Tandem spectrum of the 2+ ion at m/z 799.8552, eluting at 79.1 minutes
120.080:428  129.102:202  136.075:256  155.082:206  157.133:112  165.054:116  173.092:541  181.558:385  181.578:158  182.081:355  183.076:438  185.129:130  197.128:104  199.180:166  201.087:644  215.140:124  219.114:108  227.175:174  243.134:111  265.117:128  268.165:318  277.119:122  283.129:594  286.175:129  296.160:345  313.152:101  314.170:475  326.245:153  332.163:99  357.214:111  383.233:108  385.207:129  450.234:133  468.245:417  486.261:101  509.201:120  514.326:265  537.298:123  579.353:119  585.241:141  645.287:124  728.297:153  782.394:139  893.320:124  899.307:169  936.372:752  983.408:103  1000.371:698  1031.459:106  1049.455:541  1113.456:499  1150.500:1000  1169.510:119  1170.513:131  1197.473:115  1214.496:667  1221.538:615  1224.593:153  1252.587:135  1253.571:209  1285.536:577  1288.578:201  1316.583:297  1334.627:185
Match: EALATITM[+15.9949]QDGFTY with a sodium ion in place of a proton (+21.982 Da); the site is not settled
P(correct): 0.90
Protein match: Myelin and lymphocyte protein (MAL, P21145)
Location: 106-119
Protein's organism: Homo sapiens
Precursor neutral mass: 1597.696 Da
Ions assigned:
- 1150.500: y10-CH4SO
- 936.372: y8-CH4SO
- 1000.371: y8
- 1214.496: y10
- 201.087: b2
- 1221.538: y11-CH4SO
- 283.129: y2
- 1285.536: y11
- 173.092: a2
- 1049.455: y9-CH4SO
- 1113.456: y9
- 314.170: b3
- 183.076: b2-H2O
- 120.080: imm F
- 468.245: b5-H2O
- 182.081: y1
- 296.160: b3-H2O
- 1316.583: b12
- 136.075: imm Y
- 1288.578: a12
- 1334.627: y12-CH4SO
- 1252.587: b12-CH4SO
- 1170.513: b11+i
- 185.129: int(AL)
- 286.175: a3
- 385.207: b4
- 265.117: y2-H2O
- 215.140: int(TI)
- 1169.510: b11
- 1197.473: y10-NH3
- 157.133: int(AL-CO)
- 357.214: a4
- 197.128: int(TI-H2O)
- 486.261: b5

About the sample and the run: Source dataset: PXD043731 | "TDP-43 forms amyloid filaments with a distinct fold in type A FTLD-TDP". Sample species: Homo sapiens. Protease for the digest: chymotrypsin. Instrument and fragmentation method: Orbitrap Eclipse, HCD.